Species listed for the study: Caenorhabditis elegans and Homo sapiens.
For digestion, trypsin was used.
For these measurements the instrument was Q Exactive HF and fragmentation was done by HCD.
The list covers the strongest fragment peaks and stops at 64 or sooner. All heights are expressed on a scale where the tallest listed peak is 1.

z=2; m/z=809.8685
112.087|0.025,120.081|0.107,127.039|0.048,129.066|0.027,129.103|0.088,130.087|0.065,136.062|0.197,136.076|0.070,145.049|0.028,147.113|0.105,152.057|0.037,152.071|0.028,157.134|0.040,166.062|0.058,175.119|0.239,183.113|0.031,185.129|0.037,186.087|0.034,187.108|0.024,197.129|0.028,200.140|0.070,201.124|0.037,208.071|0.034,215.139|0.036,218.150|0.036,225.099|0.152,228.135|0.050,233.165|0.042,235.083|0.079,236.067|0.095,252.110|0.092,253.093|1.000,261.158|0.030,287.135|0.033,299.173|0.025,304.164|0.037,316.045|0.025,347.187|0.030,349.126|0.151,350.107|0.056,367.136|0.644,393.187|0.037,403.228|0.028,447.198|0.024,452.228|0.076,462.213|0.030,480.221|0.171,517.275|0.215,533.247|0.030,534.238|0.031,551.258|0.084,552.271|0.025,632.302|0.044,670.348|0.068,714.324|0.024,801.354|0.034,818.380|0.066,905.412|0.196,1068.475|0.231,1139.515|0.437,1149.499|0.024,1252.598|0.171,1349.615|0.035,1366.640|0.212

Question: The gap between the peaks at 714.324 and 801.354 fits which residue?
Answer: The gap amounts to 87.030; the matching residue is serine (S) at residue mass 87.032.

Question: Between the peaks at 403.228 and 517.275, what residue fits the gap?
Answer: The gap equals 114.047 and corresponds to asparagine (N), which has a residue mass of 114.043.

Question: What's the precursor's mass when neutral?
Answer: That works out to 1617.722 Da: (m/z − 1.00728) × 2.

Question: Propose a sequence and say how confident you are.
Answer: DHNIAYSWDNVER (0.99)

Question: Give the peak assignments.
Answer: 112.09 imm R-NH3; 136.08 imm Y; 157.13 internal IA-CO; 175.12 y1; 185.13 internal IA; 200.14 internal NI-CO; 225.10 a2; 228.14 internal NI; 235.08 b2-H2O; 252.11 internal HN; 253.09 b2; 287.14 y2-NH3; 299.17 internal NIA; 304.16 y2; 349.13 b3-H2O; 350.11 b3-NH3; 367.14 b3; 403.23 y3; 452.23 a4; 462.21 b4-H2O; 480.22 b4; 517.28 y4; 533.25 b5-H2O; 551.26 b5; 632.30 y5; 714.32 b6; 801.35 b7; 818.38 y6; 905.41 y7; 1068.48 y8; 1139.52 y9; 1252.60 y10; 1349.62 y11-NH3; 1366.64 y11

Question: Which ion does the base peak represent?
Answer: The ion at m/z 253.093 is b2, corresponding to the first 2 residues (DH), charge 1+.

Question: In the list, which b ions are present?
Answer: b2, b3, b4, b5, b6 and b7.

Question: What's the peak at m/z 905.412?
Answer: The peak at m/z 905.412 is assigned to y7, which represents the last 7 residues (SWDNVER), charge 1+.